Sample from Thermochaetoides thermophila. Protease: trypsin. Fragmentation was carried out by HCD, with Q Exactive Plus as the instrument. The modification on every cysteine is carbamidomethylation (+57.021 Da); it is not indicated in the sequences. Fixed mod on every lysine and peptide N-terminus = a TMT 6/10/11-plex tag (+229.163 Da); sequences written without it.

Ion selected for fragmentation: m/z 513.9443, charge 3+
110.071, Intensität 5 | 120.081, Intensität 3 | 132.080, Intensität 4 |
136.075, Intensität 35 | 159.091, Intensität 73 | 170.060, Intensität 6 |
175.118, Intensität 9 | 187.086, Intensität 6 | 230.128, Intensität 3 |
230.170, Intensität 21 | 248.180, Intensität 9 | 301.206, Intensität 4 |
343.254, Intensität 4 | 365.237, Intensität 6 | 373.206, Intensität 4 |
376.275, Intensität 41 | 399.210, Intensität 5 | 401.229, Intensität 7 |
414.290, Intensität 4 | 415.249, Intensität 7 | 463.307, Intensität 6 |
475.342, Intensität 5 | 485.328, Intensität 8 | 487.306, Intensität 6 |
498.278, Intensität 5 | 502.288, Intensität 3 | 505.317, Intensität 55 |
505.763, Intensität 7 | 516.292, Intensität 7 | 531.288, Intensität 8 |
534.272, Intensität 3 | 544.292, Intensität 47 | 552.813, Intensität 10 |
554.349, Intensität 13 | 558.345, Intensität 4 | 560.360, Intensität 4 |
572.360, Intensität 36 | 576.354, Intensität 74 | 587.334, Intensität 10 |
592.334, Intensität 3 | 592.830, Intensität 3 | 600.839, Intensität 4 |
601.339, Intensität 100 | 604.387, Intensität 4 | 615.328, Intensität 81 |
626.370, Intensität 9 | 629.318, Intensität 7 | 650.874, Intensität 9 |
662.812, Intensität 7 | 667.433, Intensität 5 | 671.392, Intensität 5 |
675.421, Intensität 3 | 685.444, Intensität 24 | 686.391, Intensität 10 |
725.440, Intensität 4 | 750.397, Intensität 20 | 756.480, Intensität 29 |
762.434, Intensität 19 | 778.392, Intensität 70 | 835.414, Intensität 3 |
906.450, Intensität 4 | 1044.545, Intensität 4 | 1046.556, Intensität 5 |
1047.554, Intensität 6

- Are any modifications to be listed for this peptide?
  The answer is no.

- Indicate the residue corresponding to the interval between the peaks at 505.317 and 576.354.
  Observed difference: 71.037. Matching residue: alanine (A). Residue mass: 71.037.

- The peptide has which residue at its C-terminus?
  It is lysine (K).

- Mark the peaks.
  376.275 [y1 +K], 505.317 [y2 +E], 576.354 [y3 +A], 762.434 [y4 +W], 301.206 [b1 +A], 415.249 [b2 +N], 544.292 [b3 +E], 615.328 [b4 +A], 778.392 [b5 +Y], 487.306 [y2-H2O], 558.345 [y3-H2O], 373.206 [y4-NH3++], 516.292 [a3], 587.334 [a4], 750.397 [a5], 136.075 [Imm-Y], 159.091 [Imm-W], 230.170 [tag ion]

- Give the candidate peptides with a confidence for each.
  {"ANEAYWAEK": "secure, 99%"}

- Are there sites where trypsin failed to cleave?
  None were missed.

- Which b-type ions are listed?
  b1, b2, b3, b4 and b5.